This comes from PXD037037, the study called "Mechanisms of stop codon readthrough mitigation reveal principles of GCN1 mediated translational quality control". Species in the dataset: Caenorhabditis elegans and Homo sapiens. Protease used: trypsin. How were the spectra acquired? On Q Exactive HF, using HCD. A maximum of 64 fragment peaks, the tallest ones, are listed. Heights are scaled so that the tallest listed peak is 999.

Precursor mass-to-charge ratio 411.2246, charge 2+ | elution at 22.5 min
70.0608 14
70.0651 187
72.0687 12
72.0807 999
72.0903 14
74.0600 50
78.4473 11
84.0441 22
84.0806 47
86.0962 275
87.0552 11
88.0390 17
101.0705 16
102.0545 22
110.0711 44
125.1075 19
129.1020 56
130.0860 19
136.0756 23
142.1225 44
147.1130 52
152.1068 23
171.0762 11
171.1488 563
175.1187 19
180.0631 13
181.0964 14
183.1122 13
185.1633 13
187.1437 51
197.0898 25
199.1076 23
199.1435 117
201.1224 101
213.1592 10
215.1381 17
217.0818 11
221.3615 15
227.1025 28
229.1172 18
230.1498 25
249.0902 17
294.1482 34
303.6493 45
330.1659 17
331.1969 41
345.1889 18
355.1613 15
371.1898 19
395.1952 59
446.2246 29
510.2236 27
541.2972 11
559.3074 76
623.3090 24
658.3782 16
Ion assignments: immonium V 72.0807 | immonium T 74.0600 | immonium K-NH3 84.0806 | immonium L/I 86.0962 | immonium D 88.0390 | y1-H2O 129.1020 | y1-NH3 130.0860 | y1 147.1130 | a2 171.1488 | internal VL-CO 185.1633 | b2 199.1435 | internal LD-CO 201.1224 | internal VL 213.1592 | internal DT 217.0818 | internal LD 229.1172 | y2-CH4SO 230.1498 | internal TM[Oxidation] 249.0902 | y2 294.1482 | internal LDT 330.1659 | y3-CH4SO 331.1969 | y3 395.1952 | y4-CH4SO 446.2246 | y4 510.2236 | y5-CH4SO 559.3074 | y5 623.3090 | y6-CH4SO 658.3782
Candidates, best first:
  VVLDTM[Oxidation]K (high, 99%)
Molecular formula: C35H64N8O12S
Error: -2.2 ppm
Share of listed intensity explained: 77%
Cleavages seen: 5 of 6
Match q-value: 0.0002
Organism: Homo sapiens